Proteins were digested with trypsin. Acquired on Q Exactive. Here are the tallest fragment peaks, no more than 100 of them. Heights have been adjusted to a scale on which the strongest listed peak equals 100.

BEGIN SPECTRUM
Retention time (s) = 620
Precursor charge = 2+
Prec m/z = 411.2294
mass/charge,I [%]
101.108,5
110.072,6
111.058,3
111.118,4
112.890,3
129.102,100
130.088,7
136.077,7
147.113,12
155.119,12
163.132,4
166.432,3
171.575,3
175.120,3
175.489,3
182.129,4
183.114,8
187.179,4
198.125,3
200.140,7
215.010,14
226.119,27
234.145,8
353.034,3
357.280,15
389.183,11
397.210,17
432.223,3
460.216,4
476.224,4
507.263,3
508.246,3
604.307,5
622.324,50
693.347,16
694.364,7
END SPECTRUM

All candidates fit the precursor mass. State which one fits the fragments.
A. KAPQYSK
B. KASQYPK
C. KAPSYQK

Pick A, KAPQYSK. Compare the matched b and y ions: 6 for A, 4 for B and 4 for C.

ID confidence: 0.99
Fragment assignments: 101.11 a1; 129.10 y1-H2O; 130.09 y1-NH3; 136.08 imm(Y); 147.11 y1; 182.13 b2-H2O; 183.11 b2-NH3; 200.14 b2; 234.15 y2; 389.18 int(PQY); 397.21 y3; 507.26 y4-H2O; 508.25 y4-NH3; 604.31 y5-H2O; 622.32 y5; 693.35 y6